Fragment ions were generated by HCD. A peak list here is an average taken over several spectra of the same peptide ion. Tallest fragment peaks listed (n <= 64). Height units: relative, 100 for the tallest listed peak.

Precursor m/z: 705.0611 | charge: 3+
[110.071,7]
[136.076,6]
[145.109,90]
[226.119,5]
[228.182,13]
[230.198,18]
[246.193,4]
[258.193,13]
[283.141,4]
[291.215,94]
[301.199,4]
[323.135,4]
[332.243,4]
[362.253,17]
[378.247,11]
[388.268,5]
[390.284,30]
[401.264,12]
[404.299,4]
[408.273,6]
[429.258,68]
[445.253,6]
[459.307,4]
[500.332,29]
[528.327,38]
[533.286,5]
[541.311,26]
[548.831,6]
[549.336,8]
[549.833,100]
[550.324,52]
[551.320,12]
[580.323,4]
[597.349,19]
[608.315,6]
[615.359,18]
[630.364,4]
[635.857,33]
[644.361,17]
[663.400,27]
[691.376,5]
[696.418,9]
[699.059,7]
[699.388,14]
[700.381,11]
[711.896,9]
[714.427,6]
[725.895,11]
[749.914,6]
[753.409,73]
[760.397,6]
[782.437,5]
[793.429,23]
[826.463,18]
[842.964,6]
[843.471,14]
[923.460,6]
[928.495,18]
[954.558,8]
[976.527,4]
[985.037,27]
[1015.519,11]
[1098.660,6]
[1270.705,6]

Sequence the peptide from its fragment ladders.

Precursor record: m/z 705.0611 | charge 3+ | neutral mass 2112.161 Da.

The y ions, taken from the C-terminus, build up from water plus a proton (19.018):
y1 291.215: +272.197 = K(+144.10)
y2 390.284: +99.069 = V
y4 663.400: +273.116 = possibly S + W
y5 826.463: +163.063 = Y
y6 1098.660: +272.197 = K(+144.10)
y8 1270.705: +172.045 = possibly D + G
From the last y ion up to MH+: 842.46 = an open gap

b series | from N-terminus | start H+ (1.007):
b1 258.193: +257.186 = L/I with the terminal +144.10
b3 429.258: +171.065 = possibly G + N
b4 528.327: +99.069 = V
b5 615.359: +87.032 = S
b6 714.427: +99.068 = V
b7 843.471: +129.044 = E
b9 1015.519: +172.048 = possibly D + G

The steps fix [iTRAQ4plex]-L[171.065 Da]VSVE[172.048 Da]K[iTRAQ4plex]Y[273.116 Da]VK[iTRAQ4plex], where a mass stands for residues that they leave open. L stands for leucine or isoleucine, which have the same mass.

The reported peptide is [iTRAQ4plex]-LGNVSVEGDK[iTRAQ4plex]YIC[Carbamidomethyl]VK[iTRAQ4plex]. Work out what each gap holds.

- GN: calculated 171.064, observed 171.065
- GD: calculated 172.048, observed 172.048
- IC[Carbamidomethyl]: calculated 273.115, observed 273.116
Whole peptide: calculated 2112.161 Da, measured 2112.161.

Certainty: 99%
Labelled peaks: 136.076 = Y immonium, 145.109 = intact tag, 230.198 = a1, 258.193 = b1, 291.215 = y1, 390.284 = y2, 401.264 = a3, 429.258 = b3, 445.253 = int GDK[iTRAQ4plex], 500.332 = a4, 528.327 = b4, 533.286 = y3-NH3, 549.833 = y6^2, 597.349 = b5-H2O, 608.315 = int GDK[iTRAQ4plex]Y, 615.359 = b5, 635.857 = y8^2, 644.361 = b10^2, 663.400 = y4, 691.376 = y9-H2O^2, 696.418 = b6-H2O, 699.059 = parent-H2O^3, 699.388 = parent-NH3^3, 700.381 = y9^2, 714.427 = b6, 725.895 = b11^2, 749.914 = y10^2, 782.437 = b12^2, 793.429 = y11^2, 826.463 = y5, 842.964 = y12^2, 843.471 = b7, 928.495 = y14^2, 1015.519 = b9, 1098.660 = y6, 1270.705 = y8